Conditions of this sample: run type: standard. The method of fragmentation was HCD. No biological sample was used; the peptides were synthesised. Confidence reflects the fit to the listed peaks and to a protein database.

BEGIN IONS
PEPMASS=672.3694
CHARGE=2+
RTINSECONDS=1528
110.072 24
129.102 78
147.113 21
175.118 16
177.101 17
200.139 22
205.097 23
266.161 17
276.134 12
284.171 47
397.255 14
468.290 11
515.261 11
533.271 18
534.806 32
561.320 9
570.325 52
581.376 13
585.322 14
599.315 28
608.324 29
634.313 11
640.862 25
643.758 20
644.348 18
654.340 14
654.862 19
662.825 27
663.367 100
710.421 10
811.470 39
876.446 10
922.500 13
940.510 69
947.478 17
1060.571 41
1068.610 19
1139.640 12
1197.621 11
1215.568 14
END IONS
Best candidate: GFAKETELALHK
Reliability: 99%
Modifications: none; Measured neutral mass: 1342.724 Da; Order not fixed by the main ion series: G1-F2
Ions assigned: 110.072 immonium H, 129.102 y1-H2O, 147.113 y1, 177.101 a2, 200.139 internal AK, 205.097 b2, 266.161 y2-H2O, 276.134 b3, 284.171 y2, 397.255 y3, 468.290 y4, 515.261 b5-H2O, 533.271 b5, 534.806 y9^2, 561.320 y10-H2O^2, 570.325 y10^2, 581.376 y5, 599.315 b11^2, 634.313 b6, 663.367 p-H2O^2, 710.421 y6, 811.470 y7, 876.446 b8, 922.500 y8-H2O, 940.510 y8, 947.478 b9, 1060.571 b10, 1068.610 y9, 1139.640 y10, 1197.621 b11